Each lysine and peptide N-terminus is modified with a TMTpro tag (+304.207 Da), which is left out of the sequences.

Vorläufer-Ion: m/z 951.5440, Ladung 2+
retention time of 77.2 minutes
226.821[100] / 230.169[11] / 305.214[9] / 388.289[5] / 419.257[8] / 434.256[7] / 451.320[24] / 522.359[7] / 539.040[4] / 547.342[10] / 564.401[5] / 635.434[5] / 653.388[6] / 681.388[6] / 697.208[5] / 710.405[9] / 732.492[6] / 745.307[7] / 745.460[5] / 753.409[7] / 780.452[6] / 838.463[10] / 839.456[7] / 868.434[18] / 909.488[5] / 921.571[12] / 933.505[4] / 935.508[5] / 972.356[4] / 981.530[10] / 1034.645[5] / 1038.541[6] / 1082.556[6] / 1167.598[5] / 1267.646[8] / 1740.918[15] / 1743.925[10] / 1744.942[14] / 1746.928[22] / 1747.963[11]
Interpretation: ETFADIGQTLAK (prob. 0.99)
Modified residues: only the fixed ones; Elemental formula: C73[13C]14H142N16[15N]4O26; Calculated mass: 1901.0755 Da; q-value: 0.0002; Measured neutral mass: 1901.073 Da; Order not shown by the fragments: T2-A4, Q8-T9
What each peak is: 451.320 [y(1)] | 522.359 [y(2)] | 635.434 [y(3)] | 921.571 [y(6)] | 1034.645 [y(7)] | 434.256 [b(1)] | 753.409 [b(4)] | 868.434 [b(5)] | 981.530 [b(6)] | 1038.541 [b(7)] | 1267.646 [b(9)] | 305.214 [intact tag]

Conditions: The peptides come from proteins digested with trypsin. The data come from Orbitrap Fusion Lumos.